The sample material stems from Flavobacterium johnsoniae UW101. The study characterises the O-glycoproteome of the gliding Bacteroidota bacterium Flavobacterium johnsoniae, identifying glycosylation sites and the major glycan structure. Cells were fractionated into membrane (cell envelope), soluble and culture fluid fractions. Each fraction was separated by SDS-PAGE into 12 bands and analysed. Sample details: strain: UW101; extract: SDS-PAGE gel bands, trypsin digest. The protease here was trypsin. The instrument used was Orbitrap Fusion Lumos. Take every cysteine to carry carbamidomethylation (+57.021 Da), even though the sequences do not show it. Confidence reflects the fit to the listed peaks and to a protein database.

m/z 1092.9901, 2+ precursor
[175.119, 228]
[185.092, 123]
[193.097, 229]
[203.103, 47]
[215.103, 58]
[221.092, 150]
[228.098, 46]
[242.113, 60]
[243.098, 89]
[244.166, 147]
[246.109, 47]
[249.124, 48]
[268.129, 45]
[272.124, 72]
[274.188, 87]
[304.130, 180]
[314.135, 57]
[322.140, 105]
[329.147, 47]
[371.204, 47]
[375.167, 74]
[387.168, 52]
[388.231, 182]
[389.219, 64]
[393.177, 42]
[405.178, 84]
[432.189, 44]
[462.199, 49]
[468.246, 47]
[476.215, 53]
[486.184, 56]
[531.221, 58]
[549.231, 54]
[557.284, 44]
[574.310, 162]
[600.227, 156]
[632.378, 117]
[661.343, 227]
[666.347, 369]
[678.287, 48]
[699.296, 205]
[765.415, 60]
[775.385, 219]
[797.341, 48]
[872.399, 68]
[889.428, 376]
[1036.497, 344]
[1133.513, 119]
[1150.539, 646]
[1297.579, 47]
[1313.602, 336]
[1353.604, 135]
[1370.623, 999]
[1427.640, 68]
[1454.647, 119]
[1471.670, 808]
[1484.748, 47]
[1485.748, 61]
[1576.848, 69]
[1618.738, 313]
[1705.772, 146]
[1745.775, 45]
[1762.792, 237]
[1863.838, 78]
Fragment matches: 175.119 y1+; 185.092 int TT-H2O; 193.097 a2+; 203.103 int TT; 221.092 b2+; 228.098 int TGS-H2O; 246.109 int TGS; 249.124 int FT; 274.188 y2+; 304.130 b3-H2O+; 322.140 b3+; 371.204 y3-NH3+; 388.231 y3+; 393.177 int TGSF; 405.178 b4-H2O+; 462.199 b5-H2O+; 549.231 b6-H2O+; 557.284 y4-NH3+; 574.310 y4+; 661.343 y5+; 775.385 y6+; 797.341 b8-H2O+; 872.399 y7-NH3+; 889.428 y7+; 1036.497 y8+; 1133.513 y9-NH3+; 1150.539 y9+; 1313.602 y10+; 1353.604 y11-NH3+; 1370.623 y11+; 1454.647 y12-NH3+; 1471.670 y12+; 1618.738 y13+; 1705.772 y14+; 1745.775 y15-NH3+; 1762.792 y15+; 1863.838 y16+
Proposed peptide: GYTTGSFTGYNFNNSWNVR (0.99)
Mods: none
Chemical formula: C98H133N27O31
Monoisotopic mass: 2183.9661 Da
Mass error: -0.2 ppm
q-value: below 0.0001
Protein match: Cell wall anchor protein (Fjoh_3297, A5FEQ4)
Position in protein: 320-338
Organism: Flavobacterium johnsoniae
Observed mass: 2183.966 Da